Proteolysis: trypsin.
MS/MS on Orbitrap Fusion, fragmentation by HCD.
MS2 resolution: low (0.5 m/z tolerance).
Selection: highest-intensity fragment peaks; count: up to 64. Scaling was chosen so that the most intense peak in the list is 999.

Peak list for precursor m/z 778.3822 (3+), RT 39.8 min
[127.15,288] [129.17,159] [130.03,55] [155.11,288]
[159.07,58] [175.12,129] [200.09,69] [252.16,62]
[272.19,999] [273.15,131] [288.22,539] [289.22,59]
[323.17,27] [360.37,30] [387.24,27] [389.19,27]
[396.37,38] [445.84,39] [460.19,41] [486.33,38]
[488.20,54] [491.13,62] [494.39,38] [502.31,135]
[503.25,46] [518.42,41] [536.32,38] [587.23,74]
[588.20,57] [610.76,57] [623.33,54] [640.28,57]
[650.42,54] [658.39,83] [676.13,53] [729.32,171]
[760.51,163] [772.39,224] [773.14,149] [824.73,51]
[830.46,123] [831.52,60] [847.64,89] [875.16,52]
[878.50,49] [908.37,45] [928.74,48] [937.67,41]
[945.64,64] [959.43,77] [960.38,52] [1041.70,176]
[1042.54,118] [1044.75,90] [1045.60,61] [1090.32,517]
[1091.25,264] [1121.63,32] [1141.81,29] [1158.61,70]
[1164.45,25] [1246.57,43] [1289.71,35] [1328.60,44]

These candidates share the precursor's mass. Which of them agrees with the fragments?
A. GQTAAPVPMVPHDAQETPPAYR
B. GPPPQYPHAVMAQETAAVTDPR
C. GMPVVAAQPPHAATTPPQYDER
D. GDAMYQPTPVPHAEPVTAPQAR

Answer: B (GPPPQYPHAVMAQETAAVTDPR).

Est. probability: 99%
Annotated peaks:
| m/z | ion |
|---|---|
| 175.12 | y1 |
| 272.19 | y2 |
| 387.24 | y3 |
| 488.20 | y4 |
| 587.23 | y5 |
| 658.39 | y6 |
| 729.32 | y7 |
| 830.46 | y8 |
| 959.43 | y9 |
| 1158.61 | y11 |
| 1289.71 | y12 |
| 847.64 | y16++ |
| 1041.70 | y19++ |
| 1090.32 | y20++ |
| 155.11 | b2 |
| 252.16 | b3 |
| 1246.57 | b12 |
| 460.19 | b5-NH3 |
| 623.33 | b6-NH3 |
| 127.15 | a2 |
| 772.39 | p-H2O+++ |
| 831.52 | y8 isotope |
| 960.38 | y9 isotope |